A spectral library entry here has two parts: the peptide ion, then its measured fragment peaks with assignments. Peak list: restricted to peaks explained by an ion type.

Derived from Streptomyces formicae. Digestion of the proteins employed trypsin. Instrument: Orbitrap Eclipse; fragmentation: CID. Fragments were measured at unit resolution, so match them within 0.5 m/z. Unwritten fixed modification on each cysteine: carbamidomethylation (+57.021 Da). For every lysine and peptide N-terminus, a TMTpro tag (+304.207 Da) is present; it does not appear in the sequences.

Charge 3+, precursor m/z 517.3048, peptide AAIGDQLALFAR
(246.15 16) y2+
(376.28 28) b1+
(393.20 51) y3+
(394.23 18) y3+ 13C
(430.72 32) b6++
(447.26 12) b2+
(489.34 100) y4-NH3+
(506.30 49) y4+
(560.40 19) b3+
(577.36 64) y5+
(617.42 9) b4+
(860.53 15) b6+
Assignment confidence: 99%